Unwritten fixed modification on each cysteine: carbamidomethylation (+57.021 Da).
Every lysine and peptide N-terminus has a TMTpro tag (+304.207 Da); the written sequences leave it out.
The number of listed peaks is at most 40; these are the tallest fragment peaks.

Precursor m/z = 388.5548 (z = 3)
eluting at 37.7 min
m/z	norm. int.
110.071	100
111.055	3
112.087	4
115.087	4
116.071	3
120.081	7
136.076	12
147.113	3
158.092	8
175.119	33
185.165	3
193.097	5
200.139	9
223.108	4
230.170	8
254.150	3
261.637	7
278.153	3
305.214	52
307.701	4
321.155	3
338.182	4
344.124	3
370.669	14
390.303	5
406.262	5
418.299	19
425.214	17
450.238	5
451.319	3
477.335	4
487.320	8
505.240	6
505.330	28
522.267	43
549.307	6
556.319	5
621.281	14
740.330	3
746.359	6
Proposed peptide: LSHPSYR, high
Mods: only the fixed ones; Calculated mass: 1162.6419 Da; Precursor error: +0.5 ppm; Intensity explained: 75%; Bonds covered: 6 of 6; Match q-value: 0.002; From protein: Dynamin-1 (Dnm1, P39053); Measured neutral mass: 1162.643 Da; Residues the ladder does not order: none
Identified fragments:
110.071 imm(H)
112.087 imm(R-NH3)
136.076 imm(Y)
158.092 y1-NH3
175.119 y1
261.637 y4 2+
305.214 cleaved tag
321.155 y2-NH3
338.182 y2
390.303 a1
418.299 b1
425.214 y3
477.335 a2
487.320 b2-H2O
505.240 y4-NH3
505.330 b2
522.267 y4
746.359 y6

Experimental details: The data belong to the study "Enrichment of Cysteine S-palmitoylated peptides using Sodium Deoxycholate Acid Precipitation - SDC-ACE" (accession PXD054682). The study's record names Acyrthosiphon pisum and Mus musculus. Sample details: material: tissue membrane protein fraction (pooled TMT mix of six tissues); tmt channels: kidney, heart, brain, liver, brown adipose tissue, white adipose tissue (2 replicates each), tissue mixture; extract: SDC-ACE enriched de-palmitoylated peptides; method: TMTpro labelling, high pH RP fractionation, Orbitrap Exploris 480, HCD; fraction: high pH fraction 04. The peptides result from digestion with trypsin. Acquired with HCD fragmentation.